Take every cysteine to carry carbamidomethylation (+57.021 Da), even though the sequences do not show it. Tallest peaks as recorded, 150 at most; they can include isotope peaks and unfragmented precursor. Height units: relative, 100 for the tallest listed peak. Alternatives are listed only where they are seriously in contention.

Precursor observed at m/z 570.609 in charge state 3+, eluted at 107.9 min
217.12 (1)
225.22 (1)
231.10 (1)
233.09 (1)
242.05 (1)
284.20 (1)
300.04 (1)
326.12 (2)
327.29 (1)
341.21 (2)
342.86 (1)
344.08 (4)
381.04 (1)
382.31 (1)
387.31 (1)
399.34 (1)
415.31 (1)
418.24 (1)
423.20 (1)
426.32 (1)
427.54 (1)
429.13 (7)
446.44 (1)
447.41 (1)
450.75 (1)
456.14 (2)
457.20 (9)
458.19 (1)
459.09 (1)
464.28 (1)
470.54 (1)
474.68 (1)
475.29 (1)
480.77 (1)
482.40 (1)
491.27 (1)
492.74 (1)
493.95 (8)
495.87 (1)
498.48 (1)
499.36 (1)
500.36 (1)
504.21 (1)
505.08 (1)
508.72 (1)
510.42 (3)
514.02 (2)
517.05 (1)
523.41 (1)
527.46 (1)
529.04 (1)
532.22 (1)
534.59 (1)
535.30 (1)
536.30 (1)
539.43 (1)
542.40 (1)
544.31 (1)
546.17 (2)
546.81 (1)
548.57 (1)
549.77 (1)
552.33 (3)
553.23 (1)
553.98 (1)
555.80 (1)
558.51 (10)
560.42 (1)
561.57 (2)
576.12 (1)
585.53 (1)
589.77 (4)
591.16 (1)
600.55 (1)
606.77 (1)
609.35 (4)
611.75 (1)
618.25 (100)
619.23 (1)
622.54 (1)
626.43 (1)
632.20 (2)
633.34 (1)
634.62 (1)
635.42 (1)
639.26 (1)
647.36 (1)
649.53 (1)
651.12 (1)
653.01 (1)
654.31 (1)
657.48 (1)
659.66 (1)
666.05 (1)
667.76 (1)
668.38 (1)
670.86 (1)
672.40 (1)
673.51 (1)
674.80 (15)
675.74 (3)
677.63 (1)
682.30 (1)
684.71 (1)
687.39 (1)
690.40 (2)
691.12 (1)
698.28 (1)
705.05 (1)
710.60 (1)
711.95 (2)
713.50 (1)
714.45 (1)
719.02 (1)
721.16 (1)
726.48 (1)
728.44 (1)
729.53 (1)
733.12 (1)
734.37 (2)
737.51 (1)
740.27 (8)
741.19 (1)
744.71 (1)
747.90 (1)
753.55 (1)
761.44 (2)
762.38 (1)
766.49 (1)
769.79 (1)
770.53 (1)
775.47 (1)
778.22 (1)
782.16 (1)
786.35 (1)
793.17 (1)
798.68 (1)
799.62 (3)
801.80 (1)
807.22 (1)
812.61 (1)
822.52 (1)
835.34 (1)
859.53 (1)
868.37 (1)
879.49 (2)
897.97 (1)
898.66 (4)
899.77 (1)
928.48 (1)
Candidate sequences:
1) ETMIGSMAYYISHAK[+8.0142] (90%)
Modifications: a heavy SILAC label on K15
Monoisotopic mass: 1708.8044 Da
Matched intensity: 51%
Backbone bonds with an ion: 3 of 14
Protein: Methylenetetrahydrofolate--tRNA-(uracil-5-)-methyltransferase TrmFO (trmFO, A6QGF1)
Position in protein: 374-388
Organism: Staphylococcus aureus
Peak assignments: 589.77 y10^2 | 618.25 y11^2 +G | 740.27 y13^2 +MI | 493.95 y13^3 | 609.35 y11-18^2 | 344.08 b3-18 | 457.20 b4-18 | 674.80 y12^2 or b12^2 | 458.19 b4-18 M+1

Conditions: Sample species: Staphylococcus aureus subsp. aureus str. Newman. The digest was prepared with trypsin. Fragmentation used: CID. The fragment scans are low resolution (about ±0.5 m/z).